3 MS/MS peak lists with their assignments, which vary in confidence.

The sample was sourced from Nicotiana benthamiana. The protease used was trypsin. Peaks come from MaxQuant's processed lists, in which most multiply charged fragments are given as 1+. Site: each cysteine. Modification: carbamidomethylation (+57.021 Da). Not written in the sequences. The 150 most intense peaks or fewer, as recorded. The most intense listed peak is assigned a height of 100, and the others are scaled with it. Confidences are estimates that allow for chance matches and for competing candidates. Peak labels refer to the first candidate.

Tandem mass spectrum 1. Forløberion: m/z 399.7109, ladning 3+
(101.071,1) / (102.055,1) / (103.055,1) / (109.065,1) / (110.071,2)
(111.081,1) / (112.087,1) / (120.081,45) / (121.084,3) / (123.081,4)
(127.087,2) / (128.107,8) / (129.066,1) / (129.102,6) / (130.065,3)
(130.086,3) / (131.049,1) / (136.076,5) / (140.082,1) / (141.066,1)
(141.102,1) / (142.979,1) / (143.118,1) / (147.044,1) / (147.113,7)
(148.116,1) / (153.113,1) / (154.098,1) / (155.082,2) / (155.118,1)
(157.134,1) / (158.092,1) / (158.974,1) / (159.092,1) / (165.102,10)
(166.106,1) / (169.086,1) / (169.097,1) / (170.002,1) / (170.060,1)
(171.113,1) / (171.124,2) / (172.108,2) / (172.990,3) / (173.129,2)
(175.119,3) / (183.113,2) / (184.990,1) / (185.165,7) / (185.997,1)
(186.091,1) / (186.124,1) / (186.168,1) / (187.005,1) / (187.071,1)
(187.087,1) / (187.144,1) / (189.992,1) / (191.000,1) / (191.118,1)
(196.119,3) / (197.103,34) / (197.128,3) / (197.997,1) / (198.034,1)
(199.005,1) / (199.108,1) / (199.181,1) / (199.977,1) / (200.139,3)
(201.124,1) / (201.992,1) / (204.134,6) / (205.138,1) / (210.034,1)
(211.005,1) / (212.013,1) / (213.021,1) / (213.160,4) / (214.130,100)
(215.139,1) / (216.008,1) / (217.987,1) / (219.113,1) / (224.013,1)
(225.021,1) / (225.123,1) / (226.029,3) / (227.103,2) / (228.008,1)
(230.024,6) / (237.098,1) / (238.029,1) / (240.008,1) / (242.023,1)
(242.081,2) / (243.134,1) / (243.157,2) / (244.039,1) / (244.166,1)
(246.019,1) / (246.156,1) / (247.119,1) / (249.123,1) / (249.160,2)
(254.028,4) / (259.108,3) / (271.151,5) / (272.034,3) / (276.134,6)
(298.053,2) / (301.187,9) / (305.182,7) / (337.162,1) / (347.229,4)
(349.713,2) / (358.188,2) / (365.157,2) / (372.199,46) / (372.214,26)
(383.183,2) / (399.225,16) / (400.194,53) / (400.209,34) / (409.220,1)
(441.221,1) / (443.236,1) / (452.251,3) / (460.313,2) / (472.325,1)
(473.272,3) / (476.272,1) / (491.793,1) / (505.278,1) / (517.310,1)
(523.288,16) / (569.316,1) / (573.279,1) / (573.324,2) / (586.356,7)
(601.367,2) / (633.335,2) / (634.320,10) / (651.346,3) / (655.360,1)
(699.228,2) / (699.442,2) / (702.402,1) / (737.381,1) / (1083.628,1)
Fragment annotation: none made
Ranked matches: no confident match

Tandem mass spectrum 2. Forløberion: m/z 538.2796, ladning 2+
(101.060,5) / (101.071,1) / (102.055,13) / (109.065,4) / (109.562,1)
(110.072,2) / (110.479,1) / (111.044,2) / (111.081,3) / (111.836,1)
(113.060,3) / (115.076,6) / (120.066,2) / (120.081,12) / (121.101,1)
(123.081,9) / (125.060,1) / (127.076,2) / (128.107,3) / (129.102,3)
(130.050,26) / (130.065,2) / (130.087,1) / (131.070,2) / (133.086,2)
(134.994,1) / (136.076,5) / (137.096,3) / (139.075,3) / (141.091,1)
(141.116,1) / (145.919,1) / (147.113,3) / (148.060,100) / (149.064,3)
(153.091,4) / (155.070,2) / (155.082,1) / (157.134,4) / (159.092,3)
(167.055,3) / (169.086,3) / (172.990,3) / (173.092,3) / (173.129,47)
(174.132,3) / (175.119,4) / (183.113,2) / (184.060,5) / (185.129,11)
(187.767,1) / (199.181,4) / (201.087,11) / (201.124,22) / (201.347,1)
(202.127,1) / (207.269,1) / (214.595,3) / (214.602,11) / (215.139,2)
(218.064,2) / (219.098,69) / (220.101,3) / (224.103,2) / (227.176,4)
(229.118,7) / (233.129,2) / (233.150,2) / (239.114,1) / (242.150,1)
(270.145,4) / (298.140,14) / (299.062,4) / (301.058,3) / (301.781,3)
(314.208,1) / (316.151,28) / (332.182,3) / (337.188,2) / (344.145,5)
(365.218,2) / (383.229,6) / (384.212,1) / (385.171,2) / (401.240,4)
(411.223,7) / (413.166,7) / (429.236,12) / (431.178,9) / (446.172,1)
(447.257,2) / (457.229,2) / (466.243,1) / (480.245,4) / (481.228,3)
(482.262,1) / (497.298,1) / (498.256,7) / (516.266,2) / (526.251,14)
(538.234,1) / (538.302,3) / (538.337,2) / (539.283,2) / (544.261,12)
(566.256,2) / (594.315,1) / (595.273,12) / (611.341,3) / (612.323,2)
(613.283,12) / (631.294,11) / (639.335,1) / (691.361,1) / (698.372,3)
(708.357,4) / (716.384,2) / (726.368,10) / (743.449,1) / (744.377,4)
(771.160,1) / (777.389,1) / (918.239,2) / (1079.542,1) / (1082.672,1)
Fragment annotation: none made
Ranked matches: not identified

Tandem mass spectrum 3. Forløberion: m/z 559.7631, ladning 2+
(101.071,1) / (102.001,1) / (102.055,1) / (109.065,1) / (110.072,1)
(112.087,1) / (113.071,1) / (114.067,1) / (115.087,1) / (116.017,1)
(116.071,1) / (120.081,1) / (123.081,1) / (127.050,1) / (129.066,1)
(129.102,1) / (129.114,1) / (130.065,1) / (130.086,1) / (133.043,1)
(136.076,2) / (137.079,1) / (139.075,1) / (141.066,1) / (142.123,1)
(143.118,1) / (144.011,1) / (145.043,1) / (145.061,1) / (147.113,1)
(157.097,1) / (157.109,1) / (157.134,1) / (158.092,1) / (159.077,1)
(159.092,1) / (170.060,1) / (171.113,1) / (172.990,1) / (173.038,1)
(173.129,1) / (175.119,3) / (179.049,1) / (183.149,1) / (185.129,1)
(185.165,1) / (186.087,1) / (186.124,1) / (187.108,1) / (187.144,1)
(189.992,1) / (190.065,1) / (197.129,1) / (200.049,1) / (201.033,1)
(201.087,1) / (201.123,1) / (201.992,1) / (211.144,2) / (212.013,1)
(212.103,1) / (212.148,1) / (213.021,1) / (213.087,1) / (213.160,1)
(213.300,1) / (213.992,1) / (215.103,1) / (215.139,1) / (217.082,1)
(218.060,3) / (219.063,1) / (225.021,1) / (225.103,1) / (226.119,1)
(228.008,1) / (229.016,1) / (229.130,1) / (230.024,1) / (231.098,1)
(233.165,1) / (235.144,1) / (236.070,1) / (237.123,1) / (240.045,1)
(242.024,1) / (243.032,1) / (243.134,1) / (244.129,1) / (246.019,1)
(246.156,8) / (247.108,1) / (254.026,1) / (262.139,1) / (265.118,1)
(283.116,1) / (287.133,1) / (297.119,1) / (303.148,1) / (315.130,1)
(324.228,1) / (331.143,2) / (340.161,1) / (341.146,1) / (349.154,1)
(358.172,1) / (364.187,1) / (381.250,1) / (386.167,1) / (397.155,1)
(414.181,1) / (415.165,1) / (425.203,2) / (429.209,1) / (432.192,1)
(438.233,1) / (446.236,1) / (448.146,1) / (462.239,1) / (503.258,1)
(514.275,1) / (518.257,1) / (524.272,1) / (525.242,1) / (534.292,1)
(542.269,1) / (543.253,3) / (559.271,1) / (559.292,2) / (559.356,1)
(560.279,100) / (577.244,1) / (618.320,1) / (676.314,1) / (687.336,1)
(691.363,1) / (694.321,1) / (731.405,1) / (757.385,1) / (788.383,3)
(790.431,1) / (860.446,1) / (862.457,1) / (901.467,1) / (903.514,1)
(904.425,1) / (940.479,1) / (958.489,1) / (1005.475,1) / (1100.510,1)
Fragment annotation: none made
Ranked matches: unknown